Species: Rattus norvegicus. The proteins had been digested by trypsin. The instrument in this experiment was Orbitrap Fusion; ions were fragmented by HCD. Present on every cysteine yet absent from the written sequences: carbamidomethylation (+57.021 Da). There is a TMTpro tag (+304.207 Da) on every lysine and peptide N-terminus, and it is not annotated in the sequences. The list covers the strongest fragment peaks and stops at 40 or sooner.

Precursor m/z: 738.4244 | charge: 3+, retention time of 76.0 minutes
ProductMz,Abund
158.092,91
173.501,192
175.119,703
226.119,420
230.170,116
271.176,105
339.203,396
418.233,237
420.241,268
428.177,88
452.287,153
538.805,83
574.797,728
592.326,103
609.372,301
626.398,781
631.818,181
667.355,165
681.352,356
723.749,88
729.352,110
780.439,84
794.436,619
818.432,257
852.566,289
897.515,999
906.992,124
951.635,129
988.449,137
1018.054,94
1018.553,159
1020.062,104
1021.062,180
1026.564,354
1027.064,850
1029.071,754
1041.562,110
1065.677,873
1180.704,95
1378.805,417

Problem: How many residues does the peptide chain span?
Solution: 17 residues in total.

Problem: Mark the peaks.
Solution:
m/z 175.119: y1
m/z 626.398: y5
m/z 852.566: y7
m/z 951.635: y8
m/z 1065.677: y9
m/z 1180.704: y10
m/z 1378.805: y12
m/z 897.515: y16^2
m/z 420.241: b1
m/z 592.326: b3
m/z 418.233: b5^2
m/z 574.797: b8^2
m/z 631.818: b9^2
m/z 681.352: b10^2
m/z 794.436: b12^2
m/z 906.992: b14^2
m/z 158.092: y1-NH3
m/z 271.176: y2-NH3
m/z 609.372: y5-NH3
m/z 818.432: b5-NH3
m/z 226.119: PQ internal
m/z 339.203: IPQ internal
m/z 428.177: PTDN internal
m/z 452.287: LIPQ internal

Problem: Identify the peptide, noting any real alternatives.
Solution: DATSRPTDNVLIPQLIR
Confidence in the match: 99%

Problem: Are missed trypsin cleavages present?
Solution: No missed sites.

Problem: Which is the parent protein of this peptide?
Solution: SEC63 homolog, protein translocation regulator (Sec63, A0A8I5ZYJ9), residues 263 to 279.

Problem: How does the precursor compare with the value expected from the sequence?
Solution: Theoretical m/z = 738.4239, thus error = +0.6 ppm.